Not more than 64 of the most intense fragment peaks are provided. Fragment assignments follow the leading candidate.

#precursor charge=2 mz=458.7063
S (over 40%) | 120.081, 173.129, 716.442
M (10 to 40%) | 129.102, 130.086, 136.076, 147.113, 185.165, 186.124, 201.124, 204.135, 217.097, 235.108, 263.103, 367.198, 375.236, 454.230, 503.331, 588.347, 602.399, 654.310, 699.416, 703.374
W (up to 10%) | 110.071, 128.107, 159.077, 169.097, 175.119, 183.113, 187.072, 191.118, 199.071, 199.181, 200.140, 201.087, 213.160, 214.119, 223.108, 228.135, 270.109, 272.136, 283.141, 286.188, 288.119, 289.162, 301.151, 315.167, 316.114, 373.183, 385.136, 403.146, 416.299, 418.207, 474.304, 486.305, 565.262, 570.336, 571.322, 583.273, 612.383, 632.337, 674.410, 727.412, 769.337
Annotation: 147.113 is y1+ | 204.135 is y2+ | 367.198 is y3+ | 454.230 is y4+ | 583.273 is y5+ | 654.310 is y6+ | 769.337 is y7+ | 263.103 is b2+ | 129.102 is y1-H2O+ | 130.086 is y1-NH3+ | 186.124 is y2-H2O+ | 565.262 is y5-H2O+ | 235.108 is a2+ | 270.109 is int(AES-H2O) | 288.119 is int(AES) | 316.114 is int(DAE) | 403.146 is int(DAES) | 120.081 is immonium F | 136.076 is immonium Y
Peptide matches:
  FDAESYGK - very strong, 99%
Molecular formula: C41H57N9O15; Calculated monoisotopic mass: 915.3974 Da; Error: +0.7 ppm; Share of listed intensity explained: 40%; Backbone bonds with an ion: 7 of 7; Protein match: ABC transporter, solute-binding protein (potD, D5RAM6); Organism: Fusobacterium nucleatum; Observed mass: 915.398 Da; Residues whose order the peaks leave open: none

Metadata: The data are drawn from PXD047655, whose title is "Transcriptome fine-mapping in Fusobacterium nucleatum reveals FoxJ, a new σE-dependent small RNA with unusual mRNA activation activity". Material from Fusobacterium nucleatum subsp. nucleatum ATCC 23726 was analysed. Experimental condition: strain: ATCC 23726; material: cells; genome: NZ_CP028109.1. Proteolytic enzyme: trypsin. Instrument: Orbitrap Fusion, HCD.